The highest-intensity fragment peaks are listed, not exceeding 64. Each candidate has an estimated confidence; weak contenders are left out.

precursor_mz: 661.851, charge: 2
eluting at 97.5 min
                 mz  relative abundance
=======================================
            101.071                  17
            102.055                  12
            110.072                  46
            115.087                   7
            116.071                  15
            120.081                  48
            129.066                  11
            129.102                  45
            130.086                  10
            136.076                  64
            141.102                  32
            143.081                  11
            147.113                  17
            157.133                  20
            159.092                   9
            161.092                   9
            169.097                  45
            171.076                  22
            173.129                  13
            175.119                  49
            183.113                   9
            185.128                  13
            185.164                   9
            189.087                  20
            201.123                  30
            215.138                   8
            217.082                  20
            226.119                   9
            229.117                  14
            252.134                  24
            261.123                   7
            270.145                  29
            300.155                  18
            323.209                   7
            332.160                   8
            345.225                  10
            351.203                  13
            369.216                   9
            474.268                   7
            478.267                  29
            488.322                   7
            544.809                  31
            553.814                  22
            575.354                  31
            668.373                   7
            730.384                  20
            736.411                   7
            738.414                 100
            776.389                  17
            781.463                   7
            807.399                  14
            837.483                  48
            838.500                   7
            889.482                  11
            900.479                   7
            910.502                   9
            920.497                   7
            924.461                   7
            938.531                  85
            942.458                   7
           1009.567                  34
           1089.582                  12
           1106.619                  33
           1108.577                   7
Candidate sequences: {"TDPATVYSLVTR": "secure"}
Mods: none | Matched intensity: 55% | Cleavages seen: 8 of 11 | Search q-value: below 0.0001 | Protein: Transient receptor potential cation channel subfamily M member 4 (Trpm4, Q7TN37) | Protein's organism: Mus musculus | Stretches of unproven order: T1-D2, L9-T11
Fragment ions:
| m/z | ion |
|---|---|
| 175.119 | y1 |
| 488.322 | y4 |
| 575.354 | y5 |
| 738.414 | y6 |
| 837.483 | y7 |
| 938.531 | y8 |
| 1009.567 | y9 |
| 1106.619 | y10 |
| 553.814 | y10^2+ |
| 217.082 | b2 |
| 544.809 | y10-H2O^2+ |
| 189.087 | a2 |
| 141.102 | internal PA-CO |
| 169.097 | internal PA |
| 173.129 | internal TV-CO |
| 183.113 | internal TV-H2O |
| 201.123 | internal TV |
| 252.134 | internal PAT-H2O |
| 270.145 | internal PAT |
| 369.216 | internal PATV |
| 136.076 | imm. Y |

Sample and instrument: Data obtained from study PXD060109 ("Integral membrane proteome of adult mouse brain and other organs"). Origin (species): Mus musculus. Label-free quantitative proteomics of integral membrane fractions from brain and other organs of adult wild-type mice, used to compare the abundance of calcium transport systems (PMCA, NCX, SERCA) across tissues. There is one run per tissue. Sample details: genotype: wild type; material: intestine; extract: integral membrane fraction (carbonate-extracted); time: adult. The digesting enzyme was trypsin.